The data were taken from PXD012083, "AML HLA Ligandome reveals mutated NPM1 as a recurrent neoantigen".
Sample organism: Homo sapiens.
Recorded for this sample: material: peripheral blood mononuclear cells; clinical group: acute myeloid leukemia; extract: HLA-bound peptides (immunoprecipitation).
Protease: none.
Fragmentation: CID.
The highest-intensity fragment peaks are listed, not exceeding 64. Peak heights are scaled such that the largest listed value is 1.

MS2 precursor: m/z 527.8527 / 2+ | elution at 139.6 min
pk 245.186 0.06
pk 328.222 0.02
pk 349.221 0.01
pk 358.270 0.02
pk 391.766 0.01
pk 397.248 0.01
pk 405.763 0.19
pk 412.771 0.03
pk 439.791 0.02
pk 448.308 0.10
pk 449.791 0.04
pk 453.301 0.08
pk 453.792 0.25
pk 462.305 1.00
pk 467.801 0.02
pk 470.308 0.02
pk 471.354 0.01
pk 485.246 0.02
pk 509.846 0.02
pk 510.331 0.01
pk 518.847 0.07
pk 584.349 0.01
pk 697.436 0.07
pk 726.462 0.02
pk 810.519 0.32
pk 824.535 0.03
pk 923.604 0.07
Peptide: TRLVNILIL
Confidence in the match: 95%
Modifications: none
Formula: C49H91N13O12
Bond coverage: 5 of 8
Protein's organism: Homo sapiens
Stretches of unproven order: T1-V4
Peak identities:
245.186,y2
358.270,y3
471.354,y4
470.308,b4
584.349,b5
697.436,b6
349.221,b6^2+
810.519,b7
405.763,b7^2+
923.604,b8
462.305,b8^2+
397.248,b7-17^2+
453.301,b8-18^2+
453.792,b8-17^2+
518.847,precursor-18^2+